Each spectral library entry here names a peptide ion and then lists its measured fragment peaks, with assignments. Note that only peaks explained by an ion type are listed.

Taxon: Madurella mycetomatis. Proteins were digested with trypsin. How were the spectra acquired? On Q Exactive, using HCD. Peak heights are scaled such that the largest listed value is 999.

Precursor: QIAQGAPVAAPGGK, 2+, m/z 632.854
147.113   44 (y(1)),
155.081   36 (internal PG),
169.097   37 (internal AP),
169.134   133 (internal PV-28),
186.125   39 (y(2)-18),
197.128   263 (internal PV),
200.103   114 (internal AQ),
204.134   105 (y(2)),
212.103   60 (internal PGG),
214.155   358 (a(2)),
224.139   81 (b(2)-18),
226.118   46 (internal GAP),
242.150   96 (b(2)),
257.124   102 (internal AQG),
261.157   138 (y(3)),
268.165   153 (internal APV),
295.177   107 (b(3)-18),
296.160   65 (b(3)-17),
313.188   106 (b(3)),
328.159   75 (internal AQGA),
340.199   73 (y(8)-17^2+),
358.208   999 (y(4)),
424.222   63 (b(4)-17),
429.247   188 (y(5)),
480.255   52 (b(5)-18),
481.241   92 (b(5)-17),
500.281   150 (y(6)),
551.294   112 (b(6)-18),
696.400   287 (y(8)),
747.416   56 (b(8)-18),
824.459   113 (y(10)),
1023.563   60 (y(12))
Posterior probability: 0.99

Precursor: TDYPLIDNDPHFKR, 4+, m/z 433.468
175.119   645 (y(1)),
183.149   176 (internal PL-28),
189.087   110 (a(2)),
207.124   143 (internal PH-28),
211.146   155 (internal PL),
217.082   237 (b(2)),
230.077   173 (internal DN),
233.129   71 (internal YP-28),
235.119   495 (internal PH),
261.124   97 (internal YP),
294.175   530 (y(4)^2+),
303.213   180 (y(2)),
342.700   449 (y(5)^2+),
362.132   81 (b(3)-18),
380.146   222 (b(3)),
450.281   699 (y(3)),
477.194   295 (b(4)),
510.281   83 (internal PHFK),
587.341   420 (y(4)),
684.395   999 (y(5))
Posterior probability: 0.99

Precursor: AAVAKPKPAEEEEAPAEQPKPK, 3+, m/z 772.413
141.102   164 (internal PA-28),
143.082   169 (b(2)),
143.118   58 (internal AV-28),
147.113   54 (y(1)),
169.097   255 (internal PA),
171.113   57 (internal AV),
200.139   253 (internal AK),
226.155   877 (y(2)-18),
241.081   101 (internal EE-18),
242.150   530 (b(3)),
244.166   603 (y(2)),
259.092   109 (internal EE),
298.140   338 (internal PAE),
313.187   179 (b(4)),
372.257   50 (y(3)),
426.198   299 (internal PAEQ),
447.754   244 (y(8)^2+),
469.315   441 (y(4)),
556.225   89 (internal PAEEE),
580.346   127 (y(5)-17),
597.372   73 (y(5)),
651.347   168 (internal PAEQPK),
652.333   108 (internal PKPAEE),
675.849   96 (b(13)^2+),
685.266   111 (internal PAEEEE),
726.409   147 (y(6)),
797.451   208 (y(7)),
894.505   999 (y(8)),
965.547   201 (y(9)),
1094.581   109 (y(10)),
1223.622   92 (y(11)),
1421.728   90 (b(14))
Posterior probability: 0.99

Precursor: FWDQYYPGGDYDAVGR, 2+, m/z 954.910
159.091   120 (imm. W),
175.119   87 (y(1)),
215.115   34 (y(2)-17),
244.092   175 (internal DQ),
302.116   50 (internal WD),
306.160   198 (a(2)),
327.132   133 (internal YY),
334.154   238 (b(2)),
402.247   323 (y(4)),
407.156   98 (internal DQY),
449.183   82 (b(3)),
680.334   253 (y(6)),
740.295   51 (b(5)),
909.408   70 (y(9)),
1006.458   999 (y(10)),
1169.530   240 (y(11)),
1332.593   120 (y(12))
Posterior probability: 0.99